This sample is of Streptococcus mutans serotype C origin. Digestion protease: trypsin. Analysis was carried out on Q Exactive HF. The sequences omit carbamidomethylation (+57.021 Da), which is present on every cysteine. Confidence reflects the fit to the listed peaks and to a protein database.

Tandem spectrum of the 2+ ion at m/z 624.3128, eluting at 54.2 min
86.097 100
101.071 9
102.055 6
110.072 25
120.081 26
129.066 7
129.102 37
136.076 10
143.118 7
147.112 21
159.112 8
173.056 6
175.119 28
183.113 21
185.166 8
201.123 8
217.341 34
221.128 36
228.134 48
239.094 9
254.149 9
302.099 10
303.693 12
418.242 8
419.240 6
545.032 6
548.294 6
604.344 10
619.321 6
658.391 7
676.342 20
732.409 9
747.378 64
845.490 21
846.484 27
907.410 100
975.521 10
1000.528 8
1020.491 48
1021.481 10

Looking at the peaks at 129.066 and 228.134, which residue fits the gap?
The difference is 99.068, which corresponds to valine (V), residue mass 99.068.

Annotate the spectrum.
86.097 Imm-L/I; 101.071 a2; 102.055 Imm-E; 129.066 b2; 175.119 y1; 228.134 b3; 419.240 y3; 676.342 y5; 747.378 y6; 907.410 y7; 1020.491 y8

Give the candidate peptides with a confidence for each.
AGVLCAQEMIR [near certain]

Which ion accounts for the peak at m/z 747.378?
The ion at m/z 747.378 is y6, corresponding to the last 6 residues (AQEMIR), charge 1+.